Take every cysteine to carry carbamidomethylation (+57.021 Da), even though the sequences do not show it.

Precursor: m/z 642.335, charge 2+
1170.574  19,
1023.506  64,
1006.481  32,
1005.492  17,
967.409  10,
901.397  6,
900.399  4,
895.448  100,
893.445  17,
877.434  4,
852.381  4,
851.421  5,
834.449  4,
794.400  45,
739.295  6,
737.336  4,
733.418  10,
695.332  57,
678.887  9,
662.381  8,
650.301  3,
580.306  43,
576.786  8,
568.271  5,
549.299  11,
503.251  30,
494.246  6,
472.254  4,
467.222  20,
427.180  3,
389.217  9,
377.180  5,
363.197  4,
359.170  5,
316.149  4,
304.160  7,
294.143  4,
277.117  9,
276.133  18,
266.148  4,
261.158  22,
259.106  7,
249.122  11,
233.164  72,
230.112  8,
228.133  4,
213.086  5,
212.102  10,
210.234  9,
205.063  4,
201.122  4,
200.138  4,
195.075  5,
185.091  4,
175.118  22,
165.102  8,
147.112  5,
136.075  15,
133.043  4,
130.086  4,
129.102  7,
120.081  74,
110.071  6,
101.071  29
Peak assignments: {"y1": 147.112, "y2": 261.158, "y4": 389.217, "b4": 467.222, "b6": 695.332, "b7": 794.400, "b8": 895.448, "b10": 1023.506, "y1-H2O": 129.102, "y1-NH3": 130.086, "y5-H2O": 472.254, "b8-H2O": 877.434, "b10-H2O": 1005.492, "internal VT": 201.122, "internal TAG-H2O": 212.102, "internal TAG": 230.112, "internal FT": 249.122, "Imm-F": 120.081}
ID: FFTAVEVTAGNK - 35%; else EFICALSVTSR at M+1 - 25%
Observed mass: 1282.655 Da

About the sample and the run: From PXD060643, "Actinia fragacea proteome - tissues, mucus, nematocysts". The material is from Actinia fragacea. Recorded for this sample: extract: SDT buffer protein extract, trypsin digest. Proteins were proteolysed with trypsin. MS instrument: Q Exactive HF.